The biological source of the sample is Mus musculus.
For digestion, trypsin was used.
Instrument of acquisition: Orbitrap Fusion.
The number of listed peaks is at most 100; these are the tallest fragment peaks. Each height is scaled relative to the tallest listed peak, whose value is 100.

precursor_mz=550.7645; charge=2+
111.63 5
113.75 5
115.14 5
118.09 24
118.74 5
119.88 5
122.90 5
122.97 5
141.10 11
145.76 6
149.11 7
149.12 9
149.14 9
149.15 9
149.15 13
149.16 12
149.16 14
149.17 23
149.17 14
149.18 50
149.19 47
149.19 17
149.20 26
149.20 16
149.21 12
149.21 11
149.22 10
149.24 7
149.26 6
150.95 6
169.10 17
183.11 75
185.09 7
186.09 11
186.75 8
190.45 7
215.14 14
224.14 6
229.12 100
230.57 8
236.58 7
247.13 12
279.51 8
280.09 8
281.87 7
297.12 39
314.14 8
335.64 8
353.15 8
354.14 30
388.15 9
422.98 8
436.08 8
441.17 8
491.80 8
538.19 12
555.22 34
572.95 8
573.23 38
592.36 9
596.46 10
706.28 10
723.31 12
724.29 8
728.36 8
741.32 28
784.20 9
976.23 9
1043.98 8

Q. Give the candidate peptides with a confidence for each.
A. QGQGSDPAIEV [confident]

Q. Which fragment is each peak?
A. 118.09 is y1, 186.09 is b2, 229.12 is y2-H2O, 247.13 is y2, 297.12 is b3-NH3, 353.15 is b4-H2O, 354.14 is b4-NH3, 388.15 is internal QGSD, 441.17 is b5-NH3, 555.22 is b6-H2O, 573.23 is b6, 723.31 is b8-H2O, 724.29 is b8-NH3, 741.32 is b8

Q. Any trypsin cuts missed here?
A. None present.

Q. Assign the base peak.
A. mz=229.12; ion=y2-H2O; description=the last 2 residues (EV), charge 1+ after loss of water

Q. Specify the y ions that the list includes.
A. y1 and y2.